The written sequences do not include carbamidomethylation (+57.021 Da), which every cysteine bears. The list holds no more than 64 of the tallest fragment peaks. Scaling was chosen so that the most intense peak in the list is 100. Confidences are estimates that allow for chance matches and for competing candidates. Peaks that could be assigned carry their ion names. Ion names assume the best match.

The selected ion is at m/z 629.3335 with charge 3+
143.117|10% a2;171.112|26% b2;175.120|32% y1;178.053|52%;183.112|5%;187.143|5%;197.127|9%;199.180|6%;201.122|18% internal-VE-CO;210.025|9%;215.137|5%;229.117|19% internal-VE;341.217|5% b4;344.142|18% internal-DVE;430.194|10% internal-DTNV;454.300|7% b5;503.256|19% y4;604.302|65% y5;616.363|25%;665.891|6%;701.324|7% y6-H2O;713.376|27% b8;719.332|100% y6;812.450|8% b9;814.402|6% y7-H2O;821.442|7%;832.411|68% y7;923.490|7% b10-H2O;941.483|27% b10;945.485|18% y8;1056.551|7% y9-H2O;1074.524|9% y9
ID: VALGLGSDVEILDTNVDR (confidence 0.99)
PTMs: none; Monoisotopic mass: 1884.9793 Da; Precursor mass error: -0.3 ppm; Protein match: Alanine dehydrogenase (RAM_40805, A0A9R0P5D0); Measured neutral mass: 1884.979 Da

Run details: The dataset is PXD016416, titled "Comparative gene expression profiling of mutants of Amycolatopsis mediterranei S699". Sample organism: Amycolatopsis mediterranei S699. Experimental condition: material: cells. The protease here was trypsin. Instrument = Q Exactive.